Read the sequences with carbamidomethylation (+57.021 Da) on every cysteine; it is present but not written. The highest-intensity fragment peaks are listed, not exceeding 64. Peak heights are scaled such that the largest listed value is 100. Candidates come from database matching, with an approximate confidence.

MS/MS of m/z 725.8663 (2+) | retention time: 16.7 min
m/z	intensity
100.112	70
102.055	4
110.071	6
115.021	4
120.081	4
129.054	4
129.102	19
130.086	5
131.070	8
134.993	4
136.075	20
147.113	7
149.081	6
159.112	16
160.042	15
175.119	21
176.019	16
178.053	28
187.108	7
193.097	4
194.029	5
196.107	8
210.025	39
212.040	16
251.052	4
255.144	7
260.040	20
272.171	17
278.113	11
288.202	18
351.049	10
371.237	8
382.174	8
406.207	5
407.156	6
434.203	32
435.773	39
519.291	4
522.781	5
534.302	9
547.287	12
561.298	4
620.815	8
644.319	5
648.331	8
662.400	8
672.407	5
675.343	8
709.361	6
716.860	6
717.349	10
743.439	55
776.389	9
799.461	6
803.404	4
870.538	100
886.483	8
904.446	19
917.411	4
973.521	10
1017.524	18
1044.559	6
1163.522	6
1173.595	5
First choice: YNEASSHKYVPR
ID confidence: very likely, 90%
Chemical formula: C64H95N19O20
Calculated monoisotopic mass: 1449.7001 Da
Intensity explained: 21%
Bond coverage: 11 of 11
Source protein: Tubulin beta-3 chain (Tubb3, Q9ERD7)
Neutral mass: 1449.718 Da
Residues whose order the peaks leave open: none
Explained peaks: y1 175.119; y2 272.171; y3 371.237; y4 534.302; y5 662.400; y6 799.461; y7 886.483; y8 973.521; y9 1044.559; y9++ 522.781; y10 1173.595; y11++ 644.319; b2 278.113; b3 407.156; b8 917.411; y2-NH3 255.144; parent-H2O++ 716.860; parent-NH3++ 717.349; immonium E 102.055; immonium H 110.071; immonium Y 136.075

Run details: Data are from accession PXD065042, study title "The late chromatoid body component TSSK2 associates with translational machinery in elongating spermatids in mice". This one is from Mus musculus. The sample: strain: C57BL/6; material: testis lysate; treatment: anti-TSSK2 immunoprecipitation; extract: co-immunoprecipitation on Protein G beads. Protease: trypsin. The peptide ions were fragmented by HCD; the mass spectrometer was Q Exactive HF.